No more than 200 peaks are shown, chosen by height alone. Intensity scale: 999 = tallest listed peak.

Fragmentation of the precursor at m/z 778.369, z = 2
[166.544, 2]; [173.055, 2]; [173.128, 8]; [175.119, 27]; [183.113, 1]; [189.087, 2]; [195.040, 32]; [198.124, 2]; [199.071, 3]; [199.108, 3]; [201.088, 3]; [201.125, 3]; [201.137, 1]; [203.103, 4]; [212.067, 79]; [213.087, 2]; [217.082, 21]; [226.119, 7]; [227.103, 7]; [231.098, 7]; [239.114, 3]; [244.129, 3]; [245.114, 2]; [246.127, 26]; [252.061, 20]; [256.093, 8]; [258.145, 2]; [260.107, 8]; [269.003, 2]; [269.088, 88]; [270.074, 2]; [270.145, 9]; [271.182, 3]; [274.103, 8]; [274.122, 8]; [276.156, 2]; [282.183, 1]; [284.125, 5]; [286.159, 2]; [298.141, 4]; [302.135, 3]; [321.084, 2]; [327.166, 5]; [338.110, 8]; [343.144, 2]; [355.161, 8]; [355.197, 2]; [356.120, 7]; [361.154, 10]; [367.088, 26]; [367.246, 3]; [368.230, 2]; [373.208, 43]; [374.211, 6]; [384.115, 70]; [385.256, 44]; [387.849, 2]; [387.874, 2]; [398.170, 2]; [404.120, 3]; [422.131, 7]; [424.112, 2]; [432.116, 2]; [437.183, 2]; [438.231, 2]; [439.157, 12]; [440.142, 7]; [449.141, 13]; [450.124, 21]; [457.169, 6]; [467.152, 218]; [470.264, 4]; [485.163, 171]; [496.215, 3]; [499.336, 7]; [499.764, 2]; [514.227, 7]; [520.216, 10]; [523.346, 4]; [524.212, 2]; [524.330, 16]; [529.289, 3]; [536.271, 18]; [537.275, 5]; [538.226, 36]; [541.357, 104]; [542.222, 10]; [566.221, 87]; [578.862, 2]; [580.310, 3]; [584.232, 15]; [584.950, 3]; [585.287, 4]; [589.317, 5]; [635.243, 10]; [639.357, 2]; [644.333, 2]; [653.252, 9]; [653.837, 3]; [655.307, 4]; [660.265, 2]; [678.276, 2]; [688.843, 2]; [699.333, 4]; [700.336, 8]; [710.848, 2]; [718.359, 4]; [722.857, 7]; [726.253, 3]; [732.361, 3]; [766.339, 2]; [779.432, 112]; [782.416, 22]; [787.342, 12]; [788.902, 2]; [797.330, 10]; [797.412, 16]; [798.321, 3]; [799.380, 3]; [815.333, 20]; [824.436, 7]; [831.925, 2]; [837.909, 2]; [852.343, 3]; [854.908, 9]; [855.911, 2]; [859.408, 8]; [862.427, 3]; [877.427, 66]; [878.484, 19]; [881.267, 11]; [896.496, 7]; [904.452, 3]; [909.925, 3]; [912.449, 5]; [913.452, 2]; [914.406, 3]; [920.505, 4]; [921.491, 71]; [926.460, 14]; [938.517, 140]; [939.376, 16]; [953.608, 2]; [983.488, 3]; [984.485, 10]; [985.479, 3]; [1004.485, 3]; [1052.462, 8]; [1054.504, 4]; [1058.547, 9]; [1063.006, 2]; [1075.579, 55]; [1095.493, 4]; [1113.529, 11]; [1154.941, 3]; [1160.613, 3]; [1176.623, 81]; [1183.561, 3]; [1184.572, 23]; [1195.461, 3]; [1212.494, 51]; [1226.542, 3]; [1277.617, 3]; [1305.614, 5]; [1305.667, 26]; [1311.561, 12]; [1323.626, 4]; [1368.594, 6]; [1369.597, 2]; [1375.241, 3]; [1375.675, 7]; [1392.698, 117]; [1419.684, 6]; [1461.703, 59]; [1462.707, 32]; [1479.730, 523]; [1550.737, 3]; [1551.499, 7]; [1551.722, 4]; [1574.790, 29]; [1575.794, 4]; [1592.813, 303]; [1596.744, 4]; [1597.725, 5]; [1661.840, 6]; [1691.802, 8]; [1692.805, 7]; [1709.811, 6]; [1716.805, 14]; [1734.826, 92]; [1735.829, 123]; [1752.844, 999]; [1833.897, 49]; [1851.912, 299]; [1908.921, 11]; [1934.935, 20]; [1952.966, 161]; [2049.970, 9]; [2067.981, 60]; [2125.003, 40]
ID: AATEAEANVYYPEK
Conf.: 45%
Could also be: none
Precursor neutral mass: 1554.723 Da
Labelled peaks:
| m/z | ion |
|---|---|
| 226.119 | b3-H2O |
| 244.129 | b3 |
| 258.145 | y2-H2O |
| 276.156 | y2 |
| 355.161 | b4-H2O |
| 355.197 | y3-H2O |
| 373.208 | y3 |
| 374.211 | y3 M+1 |
| 536.271 | y4 |
| 537.275 | y4 M+1 |
| 699.333 | y5 |
| 912.449 | y7 |
| 913.452 | y7 M+1 |
| 983.488 | y8 |
| 1095.493 | y9-NH3 |
| 1183.561 | y10 |

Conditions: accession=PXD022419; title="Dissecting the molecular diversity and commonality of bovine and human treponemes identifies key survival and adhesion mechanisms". Sample conditions: organism: Treponema phagedenis; material: cell pellet. enzyme=trypsin. MS used: Q Exactive.